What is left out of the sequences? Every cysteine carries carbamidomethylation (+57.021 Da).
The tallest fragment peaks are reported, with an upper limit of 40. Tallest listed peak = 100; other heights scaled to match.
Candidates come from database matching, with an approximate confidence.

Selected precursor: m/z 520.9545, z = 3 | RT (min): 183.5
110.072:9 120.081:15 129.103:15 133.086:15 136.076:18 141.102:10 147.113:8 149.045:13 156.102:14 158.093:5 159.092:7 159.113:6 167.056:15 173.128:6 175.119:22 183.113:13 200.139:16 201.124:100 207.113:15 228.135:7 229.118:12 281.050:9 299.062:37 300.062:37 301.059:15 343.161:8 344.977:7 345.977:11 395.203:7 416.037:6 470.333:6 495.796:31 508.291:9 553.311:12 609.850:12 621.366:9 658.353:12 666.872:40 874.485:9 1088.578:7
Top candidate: DINLDVNRILGYR (prob. 99%)
PTMs: none; Monoisotopic mass: 1559.8420 Da; Precursor mass error: -0.2 ppm; Explained intensity: 54%; Species: Homo sapiens
Marked peaks: {"175.119": "y1", "395.203": "y3", "508.291": "y4", "621.366": "y5", "495.796": "y8²⁺", "553.311": "y9²⁺", "609.850": "y10²⁺", "666.872": "y11²⁺", "229.118": "b2", "343.161": "b3", "158.093": "y1-NH3", "874.485": "y7-NH3", "1088.578": "y9-NH3", "658.353": "y11-NH3²⁺", "201.124": "a2", "200.139": "internal IN-CO", "228.135": "internal IN", "136.076": "imm Y"}

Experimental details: In terms of species, the sample is from Homo sapiens. Conditions of this sample: material: peripheral blood mononuclear cells; treatment: inflammatory stimulation; extract: cytoplasmic protein fraction; method: Q Exactive, shotgun LC-MS/MS. Digestion protease: trypsin. Method used for fragmentation: HCD.